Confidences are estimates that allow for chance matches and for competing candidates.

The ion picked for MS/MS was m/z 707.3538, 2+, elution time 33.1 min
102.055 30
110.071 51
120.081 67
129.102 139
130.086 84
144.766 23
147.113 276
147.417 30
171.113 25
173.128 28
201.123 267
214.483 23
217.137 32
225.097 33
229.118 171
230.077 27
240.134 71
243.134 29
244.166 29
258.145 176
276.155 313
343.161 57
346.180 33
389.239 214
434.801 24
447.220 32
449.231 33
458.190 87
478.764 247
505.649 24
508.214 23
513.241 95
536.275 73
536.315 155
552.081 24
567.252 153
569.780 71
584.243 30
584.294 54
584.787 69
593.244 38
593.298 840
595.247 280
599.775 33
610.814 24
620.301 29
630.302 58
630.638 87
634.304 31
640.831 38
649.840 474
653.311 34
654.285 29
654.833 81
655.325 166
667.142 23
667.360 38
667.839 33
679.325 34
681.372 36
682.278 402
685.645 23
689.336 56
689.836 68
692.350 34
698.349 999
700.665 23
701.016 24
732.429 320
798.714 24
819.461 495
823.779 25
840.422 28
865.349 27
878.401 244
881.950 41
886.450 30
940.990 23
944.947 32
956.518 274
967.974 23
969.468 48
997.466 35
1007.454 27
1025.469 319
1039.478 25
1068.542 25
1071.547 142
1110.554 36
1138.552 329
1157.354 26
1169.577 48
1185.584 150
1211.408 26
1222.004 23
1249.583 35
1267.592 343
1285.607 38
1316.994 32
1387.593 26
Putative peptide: DINDHSPVFLEK
Match confidence: 99%
Other candidates: n/a
PTMs: none; Theoretical neutral mass: 1412.6936 Da; Explained intensity: 80%; Cleavages seen: 10 of 11; Order not fixed by the main ion series: P7-V8
Peak assignments:
  698.35 parent-H2O++
  593.30 y10++
  819.46 y7+
  649.84 y11++
  682.28 b6+
  1267.59 b11+
  1138.55 b10+
  732.43 y6+
  1025.47 b9+
  276.16 y2+
  595.25 b5+
  147.11 y1+
  956.52 y8+
  201.12 a2+
  478.76 y8++
  878.40 b8+
  389.24 y3+
  258.15 y2-H2O+
  229.12 b2+
  567.25 a5+
  1185.58 y10+
  1071.55 y9+
  129.10 y1-H2O+
  513.24 b9++
  458.19 b4+
  130.09 y1-NH3+
  536.28 y9++
  569.78 b10++
  584.79 y10-NH3++
  120.08 imm F
  343.16 b3+
  584.29 y10-H2O++
  110.07 imm H
  640.83 y11-H2O++
  1110.55 a10+
  1249.58 b11-H2O+
  225.10 internal-HS
  634.30 b11++
  102.06 imm E
  243.13 internal-LE
  654.29 a6+
  230.08 internal-ND
  1007.45 b9-H2O+

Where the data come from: Sample details: run type: standard. Fragment ions were generated by HCD. Source: synthetic peptides.